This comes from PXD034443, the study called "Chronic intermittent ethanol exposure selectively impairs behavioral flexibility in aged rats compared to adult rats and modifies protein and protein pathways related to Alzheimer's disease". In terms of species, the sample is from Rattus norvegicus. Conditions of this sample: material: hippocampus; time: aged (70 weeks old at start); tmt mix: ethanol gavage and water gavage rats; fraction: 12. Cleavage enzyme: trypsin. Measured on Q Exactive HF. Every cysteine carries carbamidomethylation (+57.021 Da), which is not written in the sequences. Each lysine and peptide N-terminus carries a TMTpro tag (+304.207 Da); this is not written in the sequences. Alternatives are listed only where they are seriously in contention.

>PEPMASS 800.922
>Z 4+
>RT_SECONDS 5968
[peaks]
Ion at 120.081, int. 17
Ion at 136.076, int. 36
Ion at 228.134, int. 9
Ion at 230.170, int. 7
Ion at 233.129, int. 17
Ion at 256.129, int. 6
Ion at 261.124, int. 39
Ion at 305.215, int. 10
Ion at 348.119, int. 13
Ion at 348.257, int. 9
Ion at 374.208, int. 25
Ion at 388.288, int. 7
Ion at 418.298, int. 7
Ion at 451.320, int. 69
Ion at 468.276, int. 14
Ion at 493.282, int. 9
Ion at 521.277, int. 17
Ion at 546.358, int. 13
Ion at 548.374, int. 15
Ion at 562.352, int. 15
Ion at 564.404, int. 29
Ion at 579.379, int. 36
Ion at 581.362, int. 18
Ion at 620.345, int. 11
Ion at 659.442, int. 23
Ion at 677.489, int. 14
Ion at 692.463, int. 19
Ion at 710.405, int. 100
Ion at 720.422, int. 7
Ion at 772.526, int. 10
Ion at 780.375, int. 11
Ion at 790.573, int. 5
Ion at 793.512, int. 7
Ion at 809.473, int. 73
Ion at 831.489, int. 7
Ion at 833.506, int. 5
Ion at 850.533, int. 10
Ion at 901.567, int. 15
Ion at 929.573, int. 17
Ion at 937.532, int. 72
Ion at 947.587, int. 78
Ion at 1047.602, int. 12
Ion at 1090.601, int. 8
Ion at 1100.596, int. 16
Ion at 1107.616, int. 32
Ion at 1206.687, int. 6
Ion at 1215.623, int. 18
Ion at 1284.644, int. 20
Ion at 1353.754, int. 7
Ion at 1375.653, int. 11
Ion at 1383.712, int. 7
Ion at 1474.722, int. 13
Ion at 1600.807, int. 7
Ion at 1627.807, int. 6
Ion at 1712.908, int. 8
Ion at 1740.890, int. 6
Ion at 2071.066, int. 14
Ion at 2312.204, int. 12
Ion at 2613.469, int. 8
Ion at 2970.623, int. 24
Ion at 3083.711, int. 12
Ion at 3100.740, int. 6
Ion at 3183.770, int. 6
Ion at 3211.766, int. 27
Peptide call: YLEVQYDCVPYIFVCPGTLQK
How sure: 99%
Monoisotopic mass: 3199.6583 Da
Share of listed intensity explained: 69%
Bond coverage: 18 of 20
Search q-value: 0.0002
Protein: Isoform 2 of Adhesion G protein-coupled receptor L1 (Adgrl1, O88917-2)
Species: Rattus norvegicus
Order taken from the database: P10-I12
What each peak is: 710.405 = b3; 947.587 = y6; 809.473 = b4; 937.532 = b5; 451.320 = y1; 261.124 = PY internal; 136.076 = Imm-Y; 579.379 = y2; 1107.616 = y7; 374.208 = PYI internal; 692.463 = y3; 581.362 = b2; 1215.623 = b7; 521.277 = PYIF internal; 120.081 = Imm-F; 233.129 = PY-CO internal; 929.573 = y6-H2O; 1100.596 = b6; 562.352 = y2-NH3; 468.276 = b1; 1474.722 = b9; 1375.653 = b8; 620.345 = PYIFV internal; 780.375 = PYIFVC internal; 305.215 = intact tag; 850.533 = y5; 228.134 = VQ internal; 1353.754 = y9; 793.512 = y4; 1206.687 = y8; 256.129 = PGT internal; 833.506 = y5-NH3